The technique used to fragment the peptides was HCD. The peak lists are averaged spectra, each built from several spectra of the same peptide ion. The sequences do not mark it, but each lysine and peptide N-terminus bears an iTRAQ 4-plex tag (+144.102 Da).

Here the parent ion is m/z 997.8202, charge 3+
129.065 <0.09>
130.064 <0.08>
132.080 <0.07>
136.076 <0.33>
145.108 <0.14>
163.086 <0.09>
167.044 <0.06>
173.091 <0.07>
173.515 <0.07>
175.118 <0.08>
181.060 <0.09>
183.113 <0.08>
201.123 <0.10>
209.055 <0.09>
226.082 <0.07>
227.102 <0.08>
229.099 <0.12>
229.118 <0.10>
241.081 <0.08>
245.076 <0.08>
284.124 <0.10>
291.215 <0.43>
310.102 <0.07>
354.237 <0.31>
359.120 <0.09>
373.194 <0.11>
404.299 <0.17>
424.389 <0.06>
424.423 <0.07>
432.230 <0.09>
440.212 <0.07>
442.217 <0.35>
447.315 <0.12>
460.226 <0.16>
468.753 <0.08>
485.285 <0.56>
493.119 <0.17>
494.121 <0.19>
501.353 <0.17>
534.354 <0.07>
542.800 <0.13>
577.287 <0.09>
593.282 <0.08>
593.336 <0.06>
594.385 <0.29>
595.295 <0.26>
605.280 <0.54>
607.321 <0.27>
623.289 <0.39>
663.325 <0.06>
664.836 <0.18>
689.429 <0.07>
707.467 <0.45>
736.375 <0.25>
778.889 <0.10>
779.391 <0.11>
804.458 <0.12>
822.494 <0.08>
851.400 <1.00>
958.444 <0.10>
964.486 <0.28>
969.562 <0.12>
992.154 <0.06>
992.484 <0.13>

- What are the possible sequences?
  NNSYIDILNEDIDDEDFDIFKR
Conf.: 99%
Other candidates: -

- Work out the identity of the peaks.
  y1 +R = 175.12 | y2 +K = 447.32 | y3 +F = 594.39 | y4 +I = 707.47 | y4^2 = 354.24 | y5 +D = 822.49 | y6 +F = 969.56 | y6^2 = 485.29 | y7^2 +D = 542.80 | y8^2 +E = 607.32 | y9^2 +D = 664.84 | y11^2 +ID = 778.89 | b2 +NN = 373.19 | b3 +S = 460.23 | b4 +Y = 623.29 | b5 +I = 736.38 | b6 +D = 851.40 | b7 +I = 964.49 | b3-H2O = 442.22 | b4-H2O = 605.28 | a3 = 432.23 | a4 = 595.30 | int. ID-CO = 201.12 | int. ID = 229.12 | int. ED = 245.08 | int. NED = 359.12 | immonium Y = 136.08 | whole tag = 145.11 | y11^2 M+1 = 779.39

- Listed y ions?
  y1, y2, y3, y4, y5, y6, y7, y8, y9 and y11.